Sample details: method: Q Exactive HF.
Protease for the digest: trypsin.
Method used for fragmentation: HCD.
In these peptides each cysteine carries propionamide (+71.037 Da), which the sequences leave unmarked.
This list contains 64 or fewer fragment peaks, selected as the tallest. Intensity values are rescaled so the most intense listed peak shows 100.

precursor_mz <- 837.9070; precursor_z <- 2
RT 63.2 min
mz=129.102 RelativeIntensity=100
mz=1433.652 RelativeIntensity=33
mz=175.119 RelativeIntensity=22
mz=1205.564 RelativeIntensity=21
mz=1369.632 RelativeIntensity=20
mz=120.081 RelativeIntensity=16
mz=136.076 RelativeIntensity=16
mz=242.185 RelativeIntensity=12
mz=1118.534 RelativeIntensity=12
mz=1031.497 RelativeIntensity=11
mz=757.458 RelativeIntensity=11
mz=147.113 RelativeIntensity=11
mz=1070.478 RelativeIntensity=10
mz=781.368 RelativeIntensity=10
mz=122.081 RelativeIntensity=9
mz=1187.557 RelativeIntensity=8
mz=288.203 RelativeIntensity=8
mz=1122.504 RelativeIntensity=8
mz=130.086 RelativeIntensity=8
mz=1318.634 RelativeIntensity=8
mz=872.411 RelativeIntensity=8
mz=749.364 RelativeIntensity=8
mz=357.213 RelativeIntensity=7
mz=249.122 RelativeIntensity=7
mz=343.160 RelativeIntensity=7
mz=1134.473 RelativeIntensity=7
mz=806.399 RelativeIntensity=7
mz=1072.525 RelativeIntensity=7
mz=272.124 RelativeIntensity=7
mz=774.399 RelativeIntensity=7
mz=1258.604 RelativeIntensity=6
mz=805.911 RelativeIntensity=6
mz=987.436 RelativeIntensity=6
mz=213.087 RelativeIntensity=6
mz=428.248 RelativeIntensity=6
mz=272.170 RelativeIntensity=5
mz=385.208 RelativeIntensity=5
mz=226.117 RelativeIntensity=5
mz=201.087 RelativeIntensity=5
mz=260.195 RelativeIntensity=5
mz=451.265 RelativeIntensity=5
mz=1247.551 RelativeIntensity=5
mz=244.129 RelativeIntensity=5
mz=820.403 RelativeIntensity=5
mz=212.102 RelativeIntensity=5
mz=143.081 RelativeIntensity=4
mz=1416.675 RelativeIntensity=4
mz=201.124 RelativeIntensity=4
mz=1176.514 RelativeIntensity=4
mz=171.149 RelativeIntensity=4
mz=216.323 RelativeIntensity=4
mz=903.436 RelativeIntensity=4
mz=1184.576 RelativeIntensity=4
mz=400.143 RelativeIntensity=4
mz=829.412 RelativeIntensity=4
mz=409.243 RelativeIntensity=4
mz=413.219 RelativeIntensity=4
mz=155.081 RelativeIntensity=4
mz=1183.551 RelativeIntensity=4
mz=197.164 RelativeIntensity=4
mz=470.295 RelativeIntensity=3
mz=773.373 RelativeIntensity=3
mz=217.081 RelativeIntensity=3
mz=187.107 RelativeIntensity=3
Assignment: IKGEIM[+15.9949]DEYEYIR
Confidence in the match: 99%
Modified residues: oxidation on M6 | Elemental formula: C74H115N17O25S | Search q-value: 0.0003
Marked peaks:
* 175.12 = y1
* 136.08 = immonium Y
* 242.19 = b2
* 1031.50 = b9-CH4SO
* 1070.48 = y8-CH4SO
* 781.37 = y12++
* 288.20 = y2
* 872.41 = y6
* 749.36 = y12-CH4SO++
* 1134.47 = y8
* 987.44 = y7
* 428.25 = b4
* 451.27 = y3
* 1247.55 = y9
* 1183.55 = y9-CH4SO